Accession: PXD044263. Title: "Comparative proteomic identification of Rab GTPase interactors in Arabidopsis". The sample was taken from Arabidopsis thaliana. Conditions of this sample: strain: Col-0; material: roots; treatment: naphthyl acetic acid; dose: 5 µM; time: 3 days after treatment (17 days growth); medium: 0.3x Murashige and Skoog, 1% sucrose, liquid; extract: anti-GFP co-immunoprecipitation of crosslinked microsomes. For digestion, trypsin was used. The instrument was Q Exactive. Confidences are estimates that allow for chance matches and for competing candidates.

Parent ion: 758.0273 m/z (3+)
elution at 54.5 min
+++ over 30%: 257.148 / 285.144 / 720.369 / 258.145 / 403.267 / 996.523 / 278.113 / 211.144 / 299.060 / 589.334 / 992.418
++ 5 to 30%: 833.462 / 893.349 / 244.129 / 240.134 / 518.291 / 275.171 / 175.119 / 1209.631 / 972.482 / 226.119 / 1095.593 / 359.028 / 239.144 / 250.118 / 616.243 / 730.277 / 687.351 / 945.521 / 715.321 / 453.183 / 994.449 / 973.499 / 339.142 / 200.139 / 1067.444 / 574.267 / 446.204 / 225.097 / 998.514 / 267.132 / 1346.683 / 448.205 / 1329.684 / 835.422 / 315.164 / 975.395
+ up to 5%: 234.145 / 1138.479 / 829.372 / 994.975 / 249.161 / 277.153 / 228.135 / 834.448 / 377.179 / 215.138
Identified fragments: y2+ +QK (275.17) | y3+ +K (403.27) | y4+ +D (518.29) | y5+ +A (589.33) | y6+ +M (720.37) | y7+ +I (833.46) | y8+ +Y (996.52) | y9+ +V (1095.59) | y10+ +N (1209.63) | y11+ +H (1346.68) | b2+ +[+42.0106]-LE (285.14) | b3+ +Y (448.21) | y2-NH3+ (258.15) | y11-NH3+ (1329.68) | b2-H2O+ (267.13) | a2+ (257.15) | internal SH (225.10) | internal DK (244.13) | internal YI-CO (249.16) | internal YN-CO (250.12) | internal YI (277.15) | internal YN (278.11) | internal ADK (315.16) | internal NSH (339.14) | internal NVY (377.18) | internal MADK (446.20) | internal NSHN (453.18)
Candidate: [+42.0106]-LEYNYNSHNVYIMADKQK
Confidence in the match: 85%
Chemical formula: C101H150N26O32S
Theoretical neutral mass: 2271.0630 Da
Backbone bonds with an ion: 12 of 17
From protein: Green fluorescent protein (GFP, P42212)
Location: 141-158
Protein's organism: Aequorea victoria
Order not shown by the fragments: L1-E2, N4-S7, Q17-K18